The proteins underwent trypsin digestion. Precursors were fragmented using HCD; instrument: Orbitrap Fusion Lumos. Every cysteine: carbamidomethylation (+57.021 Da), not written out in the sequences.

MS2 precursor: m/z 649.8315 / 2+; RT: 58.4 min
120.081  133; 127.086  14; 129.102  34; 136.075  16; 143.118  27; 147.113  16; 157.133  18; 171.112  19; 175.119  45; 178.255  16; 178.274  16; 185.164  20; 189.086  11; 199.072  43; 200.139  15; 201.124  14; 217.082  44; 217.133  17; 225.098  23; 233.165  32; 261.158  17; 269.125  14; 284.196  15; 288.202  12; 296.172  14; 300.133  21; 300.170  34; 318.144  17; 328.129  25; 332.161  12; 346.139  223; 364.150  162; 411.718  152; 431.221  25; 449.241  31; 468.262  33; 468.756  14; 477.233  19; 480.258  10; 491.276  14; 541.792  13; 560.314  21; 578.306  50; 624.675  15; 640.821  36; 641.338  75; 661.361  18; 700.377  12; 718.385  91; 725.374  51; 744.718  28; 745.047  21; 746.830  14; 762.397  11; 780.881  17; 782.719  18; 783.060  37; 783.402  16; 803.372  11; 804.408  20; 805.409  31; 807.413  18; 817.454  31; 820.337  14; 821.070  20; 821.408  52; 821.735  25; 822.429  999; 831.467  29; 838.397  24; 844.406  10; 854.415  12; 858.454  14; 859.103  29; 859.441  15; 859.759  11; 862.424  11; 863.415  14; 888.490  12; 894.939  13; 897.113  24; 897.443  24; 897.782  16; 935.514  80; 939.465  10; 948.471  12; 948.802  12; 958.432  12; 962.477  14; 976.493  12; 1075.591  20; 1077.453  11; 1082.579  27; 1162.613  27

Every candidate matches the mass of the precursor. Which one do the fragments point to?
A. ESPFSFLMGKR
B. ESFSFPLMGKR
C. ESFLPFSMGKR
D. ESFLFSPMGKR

Which one? C, ESFLPFSMGKR.

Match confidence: 99%
Fragment annotation: 822.429 is y(7), 346.139 is b(3)-H2O, 364.150 is b(3), 411.718 is y(7)(2+), 120.081 is imm(F), 935.514 is y(8), 725.374 is y(6), 578.306 is y(5), 175.119 is y(1), 217.082 is b(2), 199.072 is b(2)-H2O, 640.821 is precursor-H2O(2+), 468.262 is y(8)(2+), 233.165 is internal FL-CO, 805.409 is y(7)-NH3, 449.241 is a(4), 1082.579 is y(9), 477.233 is b(4), 261.158 is internal FL, 491.276 is y(4), 541.792 is y(9)(2+), 332.161 is internal PFS, 189.086 is a(2)